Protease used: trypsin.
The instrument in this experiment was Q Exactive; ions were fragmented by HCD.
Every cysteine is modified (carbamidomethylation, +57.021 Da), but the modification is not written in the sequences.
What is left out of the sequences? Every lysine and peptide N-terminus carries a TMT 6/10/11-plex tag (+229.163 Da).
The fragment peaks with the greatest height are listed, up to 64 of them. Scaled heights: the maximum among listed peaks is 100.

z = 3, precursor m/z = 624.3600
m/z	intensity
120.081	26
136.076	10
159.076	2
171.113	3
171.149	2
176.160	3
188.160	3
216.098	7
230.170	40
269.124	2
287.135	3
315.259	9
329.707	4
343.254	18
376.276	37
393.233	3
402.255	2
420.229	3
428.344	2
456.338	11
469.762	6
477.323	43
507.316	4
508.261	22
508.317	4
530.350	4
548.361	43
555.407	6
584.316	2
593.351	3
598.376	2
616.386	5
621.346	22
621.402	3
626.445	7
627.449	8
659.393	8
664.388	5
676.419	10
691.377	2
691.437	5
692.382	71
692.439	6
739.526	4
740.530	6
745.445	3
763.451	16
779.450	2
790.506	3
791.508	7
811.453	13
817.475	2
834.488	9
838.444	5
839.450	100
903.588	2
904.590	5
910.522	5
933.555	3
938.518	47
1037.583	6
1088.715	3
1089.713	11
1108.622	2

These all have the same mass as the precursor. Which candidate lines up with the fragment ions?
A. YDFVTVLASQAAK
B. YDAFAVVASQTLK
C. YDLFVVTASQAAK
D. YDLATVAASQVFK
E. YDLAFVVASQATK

It's E: YDLAFVVASQATK.

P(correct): 99%
Marked peaks:
  839.45 b_5
  692.38 b_4
  938.52 b_6
  548.36 y_3
  477.32 y_2
  230.17 intact tag
  376.28 y_1
  120.08 immonium F
  621.35 b_3
  508.26 b_2
  763.45 y_5
  811.45 a_5
  136.08 immonium Y
  676.42 y_4
  834.49 y_6
  659.39 y_4-NH3
  216.10 SQ internal
  1037.58 b_7
  664.39 a_4
  910.52 a_6
  329.71 y_4-H2O 2+
  530.35 y_3-H2O
  393.23 b_1
  933.56 y_7
  593.35 a_3
  287.14 ASQ internal
  745.45 y_5-H2O
  171.11 VA internal
  159.08 AS internal
  269.12 ASQ-H2O internal
  1108.62 b_8
Probable second peptide in the scan: ILVAIMK/2 at m/z 623.42, with b_2 456.34, y_2 507.32, b_3 555.41, b_4 626.45, y_4 691.44, b_5 739.53, y_5 790.51, y_6 903.59